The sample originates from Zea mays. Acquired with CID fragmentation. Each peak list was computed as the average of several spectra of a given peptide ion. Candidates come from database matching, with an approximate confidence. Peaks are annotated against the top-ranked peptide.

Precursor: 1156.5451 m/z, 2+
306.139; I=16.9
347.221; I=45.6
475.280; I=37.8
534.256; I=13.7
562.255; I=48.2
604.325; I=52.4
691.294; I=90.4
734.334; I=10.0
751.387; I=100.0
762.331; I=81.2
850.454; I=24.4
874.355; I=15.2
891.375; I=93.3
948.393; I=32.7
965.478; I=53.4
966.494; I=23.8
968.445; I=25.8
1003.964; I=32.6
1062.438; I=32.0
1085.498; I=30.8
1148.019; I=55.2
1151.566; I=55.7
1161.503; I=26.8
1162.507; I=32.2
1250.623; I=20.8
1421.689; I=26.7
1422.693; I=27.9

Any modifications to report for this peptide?
Nope.

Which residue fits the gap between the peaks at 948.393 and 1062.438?
The spacing comes out at 114.045. That corresponds to asparagine (N), residue mass 114.043.

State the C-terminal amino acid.
Lysine, i.e. K.

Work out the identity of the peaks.
| m/z | ion |
|---|---|
| 347.221 | y3 +SLK |
| 475.280 | y5 +GA |
| 604.325 | y6 +E |
| 751.387 | y7 +F |
| 850.454 | y8 +V |
| 965.478 | y9 +D |
| 1151.566 | y10 +W |
| 1250.623 | y11 +V |
| 1421.689 | y13 +GN |
| 968.445 | y18^2 |
| 1003.964 | y19^2 +A |
| 1085.498 | y20^2 +Y |
| 306.139 | b3 +AAY |
| 562.255 | b6 +AGQ |
| 691.294 | b7 +E |
| 762.331 | b8 +A |
| 891.375 | b9 +E |
| 948.393 | b10 +G |
| 1062.438 | b11 +N |
| 1161.503 | b12 +V |
| 874.355 | b9-17 |
| 534.256 | a6 |
| 734.334 | a8 |
| 1148.019 | precursor-17^2 |
| 966.494 | y9 M+1 |
| 1162.507 | b12 M+1 |
| 1422.693 | y13 M+1 |

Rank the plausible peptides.
AAYAGQEAEGNVWDVFEGASLK
Estimated probability: 99%

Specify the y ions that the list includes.
y3, y5, y6, y7, y8, y9, y10, y11, y13, y18, y19 and y20.

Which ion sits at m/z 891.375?
m/z 891.375, ion b9, the first 9 residues (AAYAGQEAE), charge 1+.

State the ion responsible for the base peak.
Identity of m/z 751.387: y7 - the last 7 residues (FEGASLK), charge 1+.

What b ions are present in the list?
b3, b6, b7, b8, b9, b10, b11 and b12.